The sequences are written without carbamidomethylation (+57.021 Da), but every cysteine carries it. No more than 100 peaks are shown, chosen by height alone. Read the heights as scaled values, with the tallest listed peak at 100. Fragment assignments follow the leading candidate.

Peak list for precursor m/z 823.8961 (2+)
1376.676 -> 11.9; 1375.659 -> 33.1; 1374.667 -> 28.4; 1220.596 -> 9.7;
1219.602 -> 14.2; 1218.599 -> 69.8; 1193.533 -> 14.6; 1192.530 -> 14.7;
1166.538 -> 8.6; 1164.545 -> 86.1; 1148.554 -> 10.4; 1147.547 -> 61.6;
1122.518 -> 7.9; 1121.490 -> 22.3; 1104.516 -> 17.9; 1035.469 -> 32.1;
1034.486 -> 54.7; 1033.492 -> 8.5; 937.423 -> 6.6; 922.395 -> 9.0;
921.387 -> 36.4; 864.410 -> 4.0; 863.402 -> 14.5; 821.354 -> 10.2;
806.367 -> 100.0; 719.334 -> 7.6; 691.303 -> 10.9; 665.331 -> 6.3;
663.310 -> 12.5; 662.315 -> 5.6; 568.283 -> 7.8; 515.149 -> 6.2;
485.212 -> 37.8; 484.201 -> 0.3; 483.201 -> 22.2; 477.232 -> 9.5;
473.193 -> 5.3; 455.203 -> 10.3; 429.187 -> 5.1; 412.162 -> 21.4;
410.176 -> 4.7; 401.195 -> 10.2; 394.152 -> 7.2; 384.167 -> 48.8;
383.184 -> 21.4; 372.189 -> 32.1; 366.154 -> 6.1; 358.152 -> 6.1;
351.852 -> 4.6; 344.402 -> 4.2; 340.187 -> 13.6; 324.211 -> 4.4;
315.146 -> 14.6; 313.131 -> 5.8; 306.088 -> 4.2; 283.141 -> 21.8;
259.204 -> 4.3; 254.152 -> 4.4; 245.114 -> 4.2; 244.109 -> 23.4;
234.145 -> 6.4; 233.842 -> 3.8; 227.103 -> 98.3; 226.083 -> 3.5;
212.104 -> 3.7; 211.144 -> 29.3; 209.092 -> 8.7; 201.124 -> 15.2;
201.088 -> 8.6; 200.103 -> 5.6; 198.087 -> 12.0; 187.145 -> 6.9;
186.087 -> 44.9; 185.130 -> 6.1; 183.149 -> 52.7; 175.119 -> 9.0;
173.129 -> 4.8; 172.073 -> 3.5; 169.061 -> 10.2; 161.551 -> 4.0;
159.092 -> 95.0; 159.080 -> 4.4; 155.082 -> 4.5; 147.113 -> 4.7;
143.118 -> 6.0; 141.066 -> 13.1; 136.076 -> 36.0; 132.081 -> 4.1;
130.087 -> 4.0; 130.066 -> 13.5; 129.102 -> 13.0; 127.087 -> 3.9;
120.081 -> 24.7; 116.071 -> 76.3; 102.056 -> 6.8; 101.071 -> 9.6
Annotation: y1+ +P at 116.07 | y4+ +PIE[Cation:Na] at 477.23 | y6+ +NA at 662.32 | y7+ +G at 719.33 | y8+ +S at 806.37 | y9+ +D at 921.39 | y10+ +L at 1034.49 | y11+ +I at 1147.55 | y12+ +A at 1218.60 | b2+ +AN at 186.09 | b4+ +GW at 429.19 | b2-NH3+ at 169.06 | b3-NH3+ at 226.08 | b4-NH3+ at 412.16 | b5-NH3+ at 483.20 | a4+ at 401.20 | NAP internal at 283.14 | GWA internal at 315.15 | NGW internal at 358.15 | imm(W) at 159.09 | b5-NH3+ isotope at 484.20 | y9+ isotope at 922.40 | y11+ isotope at 1148.55 | y12+ isotope at 1219.60 | y12+ 2nd isotope at 1220.60
Candidates:
* ANGWAILDSGNAPIEP, carrying a sodium ion in place of a proton (+21.982 Da) at an undetermined site: probable
Protein: Uncharacterized protein (HMPREF9195_01905, A0AA87TEF7)
Position in protein: 241-256
Precursor neutral mass: 1645.778 Da

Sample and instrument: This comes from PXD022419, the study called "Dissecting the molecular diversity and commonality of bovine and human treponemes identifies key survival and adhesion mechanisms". Enzyme: trypsin. The data come from Q Exactive.